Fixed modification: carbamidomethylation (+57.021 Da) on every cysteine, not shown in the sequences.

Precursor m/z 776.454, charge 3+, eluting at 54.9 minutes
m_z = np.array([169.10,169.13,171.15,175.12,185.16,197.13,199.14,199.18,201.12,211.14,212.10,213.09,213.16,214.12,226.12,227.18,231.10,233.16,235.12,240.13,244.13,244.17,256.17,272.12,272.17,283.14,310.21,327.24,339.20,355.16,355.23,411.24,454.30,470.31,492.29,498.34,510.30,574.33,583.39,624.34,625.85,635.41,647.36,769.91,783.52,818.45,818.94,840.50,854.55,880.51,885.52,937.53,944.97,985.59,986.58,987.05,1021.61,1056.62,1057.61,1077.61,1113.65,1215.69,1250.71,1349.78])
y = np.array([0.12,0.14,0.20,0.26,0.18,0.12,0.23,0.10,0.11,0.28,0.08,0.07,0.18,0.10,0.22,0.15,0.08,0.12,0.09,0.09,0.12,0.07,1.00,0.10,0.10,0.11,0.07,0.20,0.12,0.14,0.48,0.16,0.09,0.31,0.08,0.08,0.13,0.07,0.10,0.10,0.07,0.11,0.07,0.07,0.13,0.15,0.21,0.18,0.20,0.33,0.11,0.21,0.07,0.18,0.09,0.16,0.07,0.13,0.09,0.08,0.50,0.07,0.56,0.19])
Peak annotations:
256.17,b3
1250.71,y12
1113.65,y11
355.23,b4
880.51,y17²⁺
470.31,y4
211.14,internal LP
175.12,y1
199.14,internal VV
937.53,y18²⁺
171.15,internal VV-CO
854.55,y8
327.24,a4
1349.78,y13
985.59,y9
987.05,y19²⁺
411.24,internal PANK
227.18,internal LL
169.13,internal PV-CO
1056.62,y10
510.30,internal PANKV
197.13,internal PV
169.10,internal PA
201.12,internal SL
283.14,internal NPA
199.18,internal LL-CO
214.12,internal VN
583.39,y5
454.30,b5
212.10,internal NP
1077.61,y21-NH3²⁺
625.85,y12²⁺
647.36,internal PANKVH
310.21,internal LPV
Putative IDs:
- GVVVVNPANKVHGAMASLLPVVR (confident, 99%)
Elemental formula: C104H179N31O27S
Calculated monoisotopic mass: 2326.3307 Da
Intensity explained: 68%
Bonds covered: 13 of 22
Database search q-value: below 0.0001
Protein match: Alpha/beta fold hydrolase (OGH68_09305, A0ABY6I3V8)
Species: Streptomyces peucetius
Precursor neutral mass: 2326.340 Da
Residues whose order the peaks leave open: G1-V3, P7-K10, A16-L18, P20-V22

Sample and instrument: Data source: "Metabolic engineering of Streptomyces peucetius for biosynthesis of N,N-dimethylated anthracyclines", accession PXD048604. This one is from Streptomyces peucetius subsp. caesius. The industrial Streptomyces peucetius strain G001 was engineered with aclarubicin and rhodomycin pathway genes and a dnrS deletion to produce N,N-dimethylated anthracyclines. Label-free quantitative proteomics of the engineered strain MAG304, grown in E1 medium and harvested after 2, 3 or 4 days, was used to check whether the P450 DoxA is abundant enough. The enzyme used for digestion was trypsin. Measured on Q Exactive HF (HCD).